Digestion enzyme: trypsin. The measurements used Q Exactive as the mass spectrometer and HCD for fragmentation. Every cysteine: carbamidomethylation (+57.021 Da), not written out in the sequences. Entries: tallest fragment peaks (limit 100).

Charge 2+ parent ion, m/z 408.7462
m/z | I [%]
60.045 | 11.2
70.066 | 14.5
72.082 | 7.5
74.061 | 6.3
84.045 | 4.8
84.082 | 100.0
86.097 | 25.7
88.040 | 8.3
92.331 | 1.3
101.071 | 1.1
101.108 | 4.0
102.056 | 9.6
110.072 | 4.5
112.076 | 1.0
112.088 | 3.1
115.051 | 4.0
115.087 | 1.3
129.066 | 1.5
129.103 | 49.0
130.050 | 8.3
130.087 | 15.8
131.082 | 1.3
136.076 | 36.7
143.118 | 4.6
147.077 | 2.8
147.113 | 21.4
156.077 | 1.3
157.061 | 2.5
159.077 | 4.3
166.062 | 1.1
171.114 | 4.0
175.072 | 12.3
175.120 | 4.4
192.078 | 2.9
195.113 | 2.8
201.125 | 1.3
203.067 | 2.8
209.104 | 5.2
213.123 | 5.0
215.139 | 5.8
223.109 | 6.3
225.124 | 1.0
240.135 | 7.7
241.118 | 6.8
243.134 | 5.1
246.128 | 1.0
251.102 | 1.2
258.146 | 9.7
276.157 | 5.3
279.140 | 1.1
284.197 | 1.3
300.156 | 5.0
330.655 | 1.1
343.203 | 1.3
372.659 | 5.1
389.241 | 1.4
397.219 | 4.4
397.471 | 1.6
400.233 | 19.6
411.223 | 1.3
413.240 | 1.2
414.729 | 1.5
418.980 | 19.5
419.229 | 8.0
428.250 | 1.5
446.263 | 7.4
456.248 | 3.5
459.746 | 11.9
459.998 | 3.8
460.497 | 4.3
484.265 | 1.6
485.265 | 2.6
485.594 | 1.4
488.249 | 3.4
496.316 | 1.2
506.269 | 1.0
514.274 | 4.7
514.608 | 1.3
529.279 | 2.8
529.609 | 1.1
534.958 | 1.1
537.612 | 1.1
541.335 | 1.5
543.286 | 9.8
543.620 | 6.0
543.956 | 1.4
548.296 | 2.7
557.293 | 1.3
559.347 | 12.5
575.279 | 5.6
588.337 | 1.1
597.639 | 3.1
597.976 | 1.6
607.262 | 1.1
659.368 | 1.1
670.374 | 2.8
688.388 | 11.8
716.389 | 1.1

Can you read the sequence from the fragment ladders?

The precursor is at m/z 408.7462, its charge is 2+, and its neutral mass is 815.478 Da.

Stepping through the y ions from the C-terminus, beginning from water plus a proton (19.018):
y1 147.113: +128.095 = K
y2 276.157: +129.044 = E
y3 389.241: +113.084 = L/I
y4 446.263: +57.022 = G
y5 559.347: +113.084 = L/I
y6 688.388: +129.041 = E
Remaining mass between the last y ion and MH+: 128.10 = K

Series: b; read from: N-terminus; start: a proton (1.007):
b2 258.146: +257.139 = a gap that fits E + K, or R + T (order open)
b4 428.250: +170.104 = a gap that fits A + V, or G + L/I (order open)
b5 541.335: +113.085 = L/I
b6 670.374: +129.039 = E
From: last b ion; to: whole peptide (MH+ - H2O); difference: 128.10 = K

The matching peptide is KELGLEK; 815.475 Da is its calculated mass. The masses do not tell L from I, so that choice is not read from the ladders.

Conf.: 99%
Ions assigned: Imm-E-H2O at 84.045, Imm-K-NH3 at 84.082, Imm-L/I at 86.097, a1 at 101.108, Imm-E at 102.056, y1-H2O at 129.103, y1-NH3 at 130.087, y1 at 147.113, b2-H2O at 240.135, b2-NH3 at 241.118, b2 at 258.146, y2 at 276.157, int. LGL at 284.197, int. ELG at 300.156, y3 at 389.241, prec-NH3 2+ at 400.233, b4-NH3 at 411.223, int. ELGL at 413.240, b4 at 428.250, y4 at 446.263, b5 at 541.335, y5 at 559.347, b6 at 670.374, y6 at 688.388